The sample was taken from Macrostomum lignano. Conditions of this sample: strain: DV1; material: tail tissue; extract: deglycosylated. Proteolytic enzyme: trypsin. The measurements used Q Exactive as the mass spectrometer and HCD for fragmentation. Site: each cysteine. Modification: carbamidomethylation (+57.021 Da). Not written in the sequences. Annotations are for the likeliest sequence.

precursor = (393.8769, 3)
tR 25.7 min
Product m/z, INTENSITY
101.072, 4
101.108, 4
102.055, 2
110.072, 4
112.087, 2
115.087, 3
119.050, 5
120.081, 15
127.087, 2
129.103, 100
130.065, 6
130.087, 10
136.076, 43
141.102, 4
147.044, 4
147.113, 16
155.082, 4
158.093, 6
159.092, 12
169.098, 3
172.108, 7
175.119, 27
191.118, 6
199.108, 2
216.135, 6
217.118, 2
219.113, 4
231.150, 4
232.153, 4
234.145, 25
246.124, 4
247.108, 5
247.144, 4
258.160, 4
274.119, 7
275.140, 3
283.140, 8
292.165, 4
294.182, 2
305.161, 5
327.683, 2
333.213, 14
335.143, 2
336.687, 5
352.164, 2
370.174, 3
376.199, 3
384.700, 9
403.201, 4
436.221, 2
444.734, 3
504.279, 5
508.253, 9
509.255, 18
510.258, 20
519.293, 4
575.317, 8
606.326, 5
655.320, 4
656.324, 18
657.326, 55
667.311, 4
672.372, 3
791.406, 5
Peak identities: y_1 +K at 147.113, y_2 +S at 234.145, y_3 +V at 333.213, y_4 +W at 519.293, y_5 +S at 606.326, y_7 +GQ at 791.406, y_8^2 +P at 444.734, b_2 +YK at 292.165, y_1-H2O at 129.103, y_1-NH3 at 130.087, y_2-H2O at 216.135, y_2-NH3 at 217.118, y_8-NH3^2 at 436.221, b_2-NH3 at 275.140, b_9-H2O^2 at 508.253, int PGQ at 283.140, int PGQS at 370.174, int PGQSWV at 655.320, Imm-Q at 101.072, Imm-K at 101.108, Imm-Y at 136.076, Imm-W at 159.092
Shortlist:
* YKPGQSWVSK: very high
PTMs: none
Calculated mass: 1178.6084 Da
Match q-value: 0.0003
Order taken from the database: Y1-K2, G4-Q5